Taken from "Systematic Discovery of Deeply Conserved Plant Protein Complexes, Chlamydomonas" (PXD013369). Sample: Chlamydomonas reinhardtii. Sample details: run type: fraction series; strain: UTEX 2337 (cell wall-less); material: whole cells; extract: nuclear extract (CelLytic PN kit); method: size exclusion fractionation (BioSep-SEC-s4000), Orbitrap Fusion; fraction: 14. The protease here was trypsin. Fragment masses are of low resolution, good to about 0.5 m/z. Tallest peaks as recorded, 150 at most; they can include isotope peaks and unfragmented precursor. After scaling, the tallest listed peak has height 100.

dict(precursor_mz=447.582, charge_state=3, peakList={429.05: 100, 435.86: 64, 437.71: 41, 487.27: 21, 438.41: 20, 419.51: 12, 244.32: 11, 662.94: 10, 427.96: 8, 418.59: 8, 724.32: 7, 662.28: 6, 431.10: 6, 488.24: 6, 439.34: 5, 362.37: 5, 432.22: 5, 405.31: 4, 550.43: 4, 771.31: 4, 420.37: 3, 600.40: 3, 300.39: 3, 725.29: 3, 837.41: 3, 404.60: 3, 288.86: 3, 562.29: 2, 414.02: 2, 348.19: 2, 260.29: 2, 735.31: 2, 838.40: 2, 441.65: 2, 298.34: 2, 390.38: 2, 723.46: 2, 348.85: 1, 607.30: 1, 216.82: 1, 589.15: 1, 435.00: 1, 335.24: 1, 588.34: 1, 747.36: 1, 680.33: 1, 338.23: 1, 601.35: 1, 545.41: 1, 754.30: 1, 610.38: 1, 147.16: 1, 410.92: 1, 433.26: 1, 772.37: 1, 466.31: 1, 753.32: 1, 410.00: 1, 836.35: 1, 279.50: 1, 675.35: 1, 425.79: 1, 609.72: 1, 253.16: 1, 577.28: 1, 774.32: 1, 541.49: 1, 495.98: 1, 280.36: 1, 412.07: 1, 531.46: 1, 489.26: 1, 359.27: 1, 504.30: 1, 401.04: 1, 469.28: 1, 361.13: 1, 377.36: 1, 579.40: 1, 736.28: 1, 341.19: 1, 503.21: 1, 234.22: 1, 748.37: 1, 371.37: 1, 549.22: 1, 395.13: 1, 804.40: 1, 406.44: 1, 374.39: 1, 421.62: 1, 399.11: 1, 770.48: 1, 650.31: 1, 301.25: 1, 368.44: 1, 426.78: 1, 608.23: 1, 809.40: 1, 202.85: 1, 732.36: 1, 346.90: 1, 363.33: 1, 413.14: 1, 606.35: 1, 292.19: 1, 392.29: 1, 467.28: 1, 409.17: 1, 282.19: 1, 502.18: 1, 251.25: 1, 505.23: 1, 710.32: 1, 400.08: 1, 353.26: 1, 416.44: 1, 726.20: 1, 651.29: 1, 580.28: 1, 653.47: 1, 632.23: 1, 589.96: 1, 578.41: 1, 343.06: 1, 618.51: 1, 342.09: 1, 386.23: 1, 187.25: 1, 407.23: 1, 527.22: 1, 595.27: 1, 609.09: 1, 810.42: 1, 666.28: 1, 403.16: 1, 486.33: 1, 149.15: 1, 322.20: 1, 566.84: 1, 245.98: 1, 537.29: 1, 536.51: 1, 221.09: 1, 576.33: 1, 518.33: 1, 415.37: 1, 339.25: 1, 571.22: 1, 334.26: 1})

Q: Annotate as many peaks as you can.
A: 487.27 -> y5, 244.32 -> y5++, 600.40 -> y6, 550.43 -> y11++, 427.96 -> b8++, 724.32 -> b7-NH3, 362.37 -> b7-H2O++, 837.41 -> b8-NH3, 437.71 -> y9-H2O++ or y9-NH3++, 488.24 -> y5 13C, 601.35 -> y6 13C, 725.29 -> b7-NH3 13C, 838.40 -> b8-NH3 13C

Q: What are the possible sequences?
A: QLAHSGFLPGVSK
Estimated confidence: 0.99

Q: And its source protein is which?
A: Uncharacterized protein (CHLRE_17g726300v5, A8J6P9), residues 97 to 109.

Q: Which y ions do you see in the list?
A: y5, y6 and y11.